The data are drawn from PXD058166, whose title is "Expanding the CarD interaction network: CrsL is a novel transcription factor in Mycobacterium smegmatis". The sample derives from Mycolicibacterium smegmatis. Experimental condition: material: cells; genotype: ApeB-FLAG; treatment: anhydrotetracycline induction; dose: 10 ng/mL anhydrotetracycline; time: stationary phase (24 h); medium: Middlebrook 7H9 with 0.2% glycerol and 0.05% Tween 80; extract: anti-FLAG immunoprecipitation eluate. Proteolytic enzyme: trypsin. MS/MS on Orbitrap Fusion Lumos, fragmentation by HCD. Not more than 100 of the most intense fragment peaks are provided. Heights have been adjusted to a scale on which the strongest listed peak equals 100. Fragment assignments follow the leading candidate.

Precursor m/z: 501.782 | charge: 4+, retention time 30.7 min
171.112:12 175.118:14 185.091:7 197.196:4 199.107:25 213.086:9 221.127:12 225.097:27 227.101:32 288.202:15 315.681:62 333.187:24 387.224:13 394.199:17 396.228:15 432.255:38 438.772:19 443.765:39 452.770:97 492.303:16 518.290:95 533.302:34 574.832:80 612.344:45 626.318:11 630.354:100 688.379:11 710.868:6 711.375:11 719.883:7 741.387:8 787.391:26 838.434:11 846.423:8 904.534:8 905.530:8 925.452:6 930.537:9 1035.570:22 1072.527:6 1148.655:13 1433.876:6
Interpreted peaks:
| m/z | ion |
|---|---|
| 175.12 | y1 |
| 333.19 | y3 |
| 432.26 | y4 |
| 533.30 | y5 |
| 630.35 | y6 |
| 315.68 | y6^2 |
| 492.30 | b4 |
| 396.23 | b7^2 |
| 904.53 | b8 |
| 452.77 | b8^2 |
| 1035.57 | b9 |
| 518.29 | b9^2 |
| 1148.66 | b10 |
| 574.83 | b10^2 |
| 612.34 | y6-H2O |
| 741.39 | y7-H2O |
| 838.43 | y8-H2O |
| 387.22 | b7-H2O^2 |
| 443.77 | b8-H2O^2 |
| 171.11 | int. VA |
| 199.11 | int. PT |
| 227.10 | int. PE |
| 905.53 | b8 M+1 |
Sequence: VVRHPTTLMLPEPTVASR
Chance of being right: 0.99
PTMs: none | Molecular formula: C88H150N26O25S | Intensity explained: 79% | Backbone bonds with an ion: 10 of 17 | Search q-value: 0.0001 | Protein match: GDP-mannose-dependent alpha-(1-6)-phosphatidylinositol monomannoside mannosyltransferase (pimB, A0R043) | Taxon: Mycolicibacterium smegmatis | Neutral mass: 2003.099 Da | Order not shown by the fragments: V1-H4, P5-T7, P11-E12, A16-S17